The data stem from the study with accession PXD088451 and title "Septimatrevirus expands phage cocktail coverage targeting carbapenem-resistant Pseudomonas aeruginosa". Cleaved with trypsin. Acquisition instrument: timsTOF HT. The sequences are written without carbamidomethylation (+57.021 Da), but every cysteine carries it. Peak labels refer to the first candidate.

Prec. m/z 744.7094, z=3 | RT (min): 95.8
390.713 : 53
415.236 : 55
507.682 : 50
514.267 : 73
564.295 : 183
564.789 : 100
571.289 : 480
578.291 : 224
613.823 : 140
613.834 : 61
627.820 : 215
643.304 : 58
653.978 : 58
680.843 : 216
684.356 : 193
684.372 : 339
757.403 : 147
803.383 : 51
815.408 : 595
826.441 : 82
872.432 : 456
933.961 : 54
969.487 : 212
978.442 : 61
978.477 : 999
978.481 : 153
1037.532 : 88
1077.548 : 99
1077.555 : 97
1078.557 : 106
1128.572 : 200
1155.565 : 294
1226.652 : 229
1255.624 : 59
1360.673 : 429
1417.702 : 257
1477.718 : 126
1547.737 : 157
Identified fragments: y4 at 514.267, y5 at 571.289, y6 at 684.372, y7 at 815.408, y8 at 978.477, y9 at 1077.548, y11 at 1360.673, y11++ at 680.843, b7 at 757.403, b8 at 872.432, b9 at 969.487, b10 at 1155.565, b10++ at 578.291, b11++ at 627.820, b12 at 1417.702, y9 M+1 at 1078.557
Call: TKVDVDVDPWVYMIGFGYK (prob. 0.99)
Molecular formula: C106H154N22O29S; Theoretical neutral mass: 2231.0973 Da; Explained intensity: 69%; Measured neutral mass: 2231.106 Da